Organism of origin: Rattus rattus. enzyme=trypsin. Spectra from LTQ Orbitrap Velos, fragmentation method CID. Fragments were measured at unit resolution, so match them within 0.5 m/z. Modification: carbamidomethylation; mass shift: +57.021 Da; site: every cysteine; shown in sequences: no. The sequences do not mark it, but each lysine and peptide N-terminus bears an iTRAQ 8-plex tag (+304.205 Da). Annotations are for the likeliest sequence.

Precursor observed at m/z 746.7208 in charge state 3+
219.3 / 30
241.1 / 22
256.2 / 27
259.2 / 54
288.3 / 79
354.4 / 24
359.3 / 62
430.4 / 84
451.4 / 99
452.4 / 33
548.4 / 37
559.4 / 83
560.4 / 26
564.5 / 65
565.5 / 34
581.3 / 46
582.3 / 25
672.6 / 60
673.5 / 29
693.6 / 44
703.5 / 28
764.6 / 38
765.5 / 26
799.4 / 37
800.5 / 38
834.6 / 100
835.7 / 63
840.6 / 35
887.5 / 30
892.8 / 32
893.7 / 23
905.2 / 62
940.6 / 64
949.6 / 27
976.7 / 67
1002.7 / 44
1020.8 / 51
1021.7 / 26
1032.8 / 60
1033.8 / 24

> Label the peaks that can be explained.
288.3: y2 +IR
359.3: y3 +A
430.4: y4 +A
559.4: y5 +E
672.6: y6 +L
800.5: y7 +Q
887.5: y8 +S
1002.7: y9 +D
834.6: b5
949.6: b6 +D
840.6: b13²⁺
905.2: b14²⁺ +E
940.6: b15²⁺ +A
1032.8: b17²⁺ +AI
703.5: b4-H2O
560.4: y5 isotope
673.5: y6 isotope
835.7: b5 isotope

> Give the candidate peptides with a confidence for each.
SESLIDASEDSQLEAAIR, 0.99

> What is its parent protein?
UBX domain-containing protein 7 (Ubxn7, A6IRS3, Rattus norvegicus), residues 279 to 296; it is shared, with other genes numbering 1.